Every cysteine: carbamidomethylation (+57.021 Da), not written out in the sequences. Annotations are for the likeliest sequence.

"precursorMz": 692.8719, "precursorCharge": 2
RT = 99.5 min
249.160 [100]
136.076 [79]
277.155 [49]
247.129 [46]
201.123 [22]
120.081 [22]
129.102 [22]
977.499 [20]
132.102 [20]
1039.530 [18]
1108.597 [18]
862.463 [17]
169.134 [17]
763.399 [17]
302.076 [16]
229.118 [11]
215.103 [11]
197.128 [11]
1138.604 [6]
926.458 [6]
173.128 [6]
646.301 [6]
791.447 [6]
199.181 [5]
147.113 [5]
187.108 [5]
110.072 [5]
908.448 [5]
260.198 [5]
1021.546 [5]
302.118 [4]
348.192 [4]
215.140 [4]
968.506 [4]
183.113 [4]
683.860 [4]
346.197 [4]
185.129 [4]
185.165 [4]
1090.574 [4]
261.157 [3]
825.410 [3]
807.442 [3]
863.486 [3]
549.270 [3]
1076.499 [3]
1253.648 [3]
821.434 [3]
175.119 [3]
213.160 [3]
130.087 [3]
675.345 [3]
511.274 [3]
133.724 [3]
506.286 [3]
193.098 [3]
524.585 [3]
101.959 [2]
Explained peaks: a2 (249.160), Y immonium (136.076), b2 (277.155), y2 (247.129), F immonium (120.081), y1 (132.102), b9 (1039.530), y10 (1108.597), y2-H2O (229.118), VD internal (215.103), TL-H2O internal (197.128), b10 (1138.604), b8 (926.458), VD-CO internal (187.108), b8-H2O (908.448), b9-H2O (1021.546), b3 (348.192), TL internal (215.140), prec-H2O^2 (683.860), y3 (346.197), LA internal (185.129), LV-CO internal (185.165), y10-H2O (1090.574), b7 (825.410), b11 (1253.648), LV internal (213.160), b9-H2O^2 (511.274)
Potential peptides:
  YLASDKFTLVDL - very strong, 99%
Modified residues: none
Molecular formula: C65H101N13O20
Monoisotopic mass: 1383.7286 Da
Precursor error: +0.5 ppm
Matched intensity: 67%
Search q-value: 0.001
Protein: Glutathione S-transferase F7 (GSTF7, Q9SRY5)
Residues: 157-168
Protein's organism: Arabidopsis thaliana
Precursor neutral mass: 1383.729 Da
Peptide ends: one end was not made by the enzyme
Order not fixed by the main ion series: Y1-L2, S4-F7

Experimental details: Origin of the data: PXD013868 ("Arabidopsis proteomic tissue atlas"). Species sampled: Arabidopsis thaliana. Recorded for this sample: strain: Columbia-0; genotype: wild type. Enzyme used for proteolysis: trypsin. Run on Q Exactive HF, fragmented with HCD.